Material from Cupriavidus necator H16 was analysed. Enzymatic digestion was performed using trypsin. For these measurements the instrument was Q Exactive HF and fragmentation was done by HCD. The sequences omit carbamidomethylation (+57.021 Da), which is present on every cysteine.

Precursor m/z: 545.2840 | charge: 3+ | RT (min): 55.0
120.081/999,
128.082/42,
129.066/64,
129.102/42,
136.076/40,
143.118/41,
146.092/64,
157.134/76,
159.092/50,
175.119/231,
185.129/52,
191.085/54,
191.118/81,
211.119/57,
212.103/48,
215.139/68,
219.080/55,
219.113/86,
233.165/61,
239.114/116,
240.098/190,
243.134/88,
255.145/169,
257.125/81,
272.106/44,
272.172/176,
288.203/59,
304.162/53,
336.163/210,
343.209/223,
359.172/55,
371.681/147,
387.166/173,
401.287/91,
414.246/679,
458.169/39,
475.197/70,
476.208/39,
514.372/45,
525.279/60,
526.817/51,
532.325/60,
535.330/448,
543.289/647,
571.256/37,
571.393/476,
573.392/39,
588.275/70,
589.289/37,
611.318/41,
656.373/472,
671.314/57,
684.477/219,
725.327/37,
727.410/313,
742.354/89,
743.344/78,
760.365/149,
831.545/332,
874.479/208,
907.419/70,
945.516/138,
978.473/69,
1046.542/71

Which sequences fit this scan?
1. MSAANITAFALEAAPR (prob. 0.99)

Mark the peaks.
F immonium at 120.081, internal AL-CO at 157.134, y1 at 175.119, internal AL at 185.129, a2 at 191.085, internal AF-CO at 191.118, internal IT at 215.139, b2 at 219.080, internal AF at 219.113, internal LE at 243.134, y2-NH3 at 255.145, internal AAN at 257.125, b3-H2O at 272.106, y2 at 272.172, y3 at 343.209, y4 at 414.246, b5-NH3 at 458.169, b5 at 475.197, y5-H2O at 525.279, y5 at 543.289, b6-NH3 at 571.256, y6 at 656.373, b7-H2O at 671.314, y7 at 727.410, b8-H2O at 742.354, b8-NH3 at 743.344, b8 at 760.365, y8 at 874.479, y9 at 945.516, b10 at 978.473

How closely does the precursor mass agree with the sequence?
The theoretical value, m/z 545.2837, yields a relative error of +0.5 ppm.